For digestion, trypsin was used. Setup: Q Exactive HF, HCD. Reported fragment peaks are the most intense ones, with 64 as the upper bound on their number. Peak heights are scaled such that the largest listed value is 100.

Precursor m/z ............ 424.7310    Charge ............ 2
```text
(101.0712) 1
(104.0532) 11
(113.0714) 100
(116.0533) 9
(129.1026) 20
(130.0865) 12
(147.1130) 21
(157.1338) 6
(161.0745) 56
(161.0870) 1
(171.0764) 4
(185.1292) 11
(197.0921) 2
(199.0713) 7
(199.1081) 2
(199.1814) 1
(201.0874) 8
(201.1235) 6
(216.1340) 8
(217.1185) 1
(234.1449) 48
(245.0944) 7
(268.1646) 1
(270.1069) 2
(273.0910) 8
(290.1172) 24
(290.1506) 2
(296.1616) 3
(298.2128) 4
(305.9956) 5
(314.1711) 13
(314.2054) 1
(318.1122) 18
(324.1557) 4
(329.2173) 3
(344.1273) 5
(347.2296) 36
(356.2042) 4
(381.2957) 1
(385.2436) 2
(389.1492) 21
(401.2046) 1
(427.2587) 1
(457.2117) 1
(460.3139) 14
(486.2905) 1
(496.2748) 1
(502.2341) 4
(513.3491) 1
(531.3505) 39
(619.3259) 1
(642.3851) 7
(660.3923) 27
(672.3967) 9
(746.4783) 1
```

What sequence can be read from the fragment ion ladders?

The precursor, m/z 424.7310 with charge state 2+, has neutral mass 847.447 Da.

With water plus a proton (19.018) as the starting point, the y ladder from the C-terminus reads:
y1 147.1130: +128.0952 = K
y2 234.1449: +87.0319 = S
y3 347.2296: +113.0847 = L/I
y4 460.3139: +113.0843 = L/I
y5 531.3505: +71.0366 = A
y6 660.3923: +129.0418 = E
Remainder from the last y ion to MH+: 188.06 = M with the terminal +57.02

Reading the b ions from the N-terminus, with a proton (1.007) as the start:
b2 318.1122: +317.1049 = maybe M + W; order not shown
b3 389.1492: +71.0370 = A
b4 502.2341: +113.0849 = L/I
Final b -> MH+ less water: 328.21 = a gap, left open

[+57.0215]-MEAILSK matches; calculated mass 847.447 Da. The masses do not tell L from I, so that choice is not read from the ladders.

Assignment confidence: 0.85
Assigned peaks:
| m/z | ion |
|---|---|
| 104.0532 | imm(M) |
| 129.1026 | y1-H2O |
| 130.0865 | y1-NH3 |
| 147.1130 | y1 |
| 157.1338 | internal AI-CO |
| 161.0745 | a1 |
| 185.1292 | internal AI |
| 201.0874 | internal EA |
| 201.1235 | internal LS |
| 216.1340 | y2-H2O |
| 217.1185 | y2-NH3 |
| 234.1449 | y2 |
| 290.1172 | a2 |
| 296.1616 | internal EAI-H2O |
| 298.2128 | internal AIL |
| 314.1711 | internal EAI |
| 314.2054 | internal ILS |
| 318.1122 | b2 |
| 329.2173 | y3-H2O |
| 347.2296 | y3 |
| 385.2436 | internal AILS |
| 389.1492 | b3 |
| 427.2587 | internal EAIL |
| 460.3139 | y4 |
| 502.2341 | b4 |
| 531.3505 | y5 |
| 642.3851 | y6-H2O |
| 660.3923 | y6 |